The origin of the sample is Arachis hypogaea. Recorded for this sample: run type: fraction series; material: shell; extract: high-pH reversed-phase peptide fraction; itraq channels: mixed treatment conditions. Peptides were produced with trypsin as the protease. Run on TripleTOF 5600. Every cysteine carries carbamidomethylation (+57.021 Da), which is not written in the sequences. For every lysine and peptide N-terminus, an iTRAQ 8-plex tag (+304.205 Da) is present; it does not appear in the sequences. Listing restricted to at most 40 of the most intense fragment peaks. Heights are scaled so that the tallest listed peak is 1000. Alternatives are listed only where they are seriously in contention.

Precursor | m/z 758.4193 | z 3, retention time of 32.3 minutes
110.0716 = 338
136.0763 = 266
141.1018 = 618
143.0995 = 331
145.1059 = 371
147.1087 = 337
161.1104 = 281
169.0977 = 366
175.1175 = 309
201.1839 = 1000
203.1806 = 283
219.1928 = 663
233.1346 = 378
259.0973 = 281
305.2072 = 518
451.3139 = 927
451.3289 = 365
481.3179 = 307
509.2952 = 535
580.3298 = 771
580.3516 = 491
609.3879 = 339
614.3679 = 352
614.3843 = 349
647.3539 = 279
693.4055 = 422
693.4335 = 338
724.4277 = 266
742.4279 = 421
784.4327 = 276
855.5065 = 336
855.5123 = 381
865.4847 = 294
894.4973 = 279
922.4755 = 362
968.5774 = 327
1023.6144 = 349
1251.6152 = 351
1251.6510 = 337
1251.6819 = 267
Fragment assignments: 451.3139 = y1; 614.3843 = y2; 742.4279 = y3; 855.5123 = y4; 1023.6144 = y6; 509.2952 = b2; 580.3298 = b3; 693.4335 = b4; 136.0763 = immonium Y; 305.2072 = tag ion
Top candidate: GFAIGNGLTDPAIQYK
Probability: 0.99
Calculated mass: 2272.2677 Da
Bond coverage: 8 of 15
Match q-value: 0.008
Precursor neutral mass: 2272.236 Da
Order taken from the database: G1-F2, G5-D10, P11-A12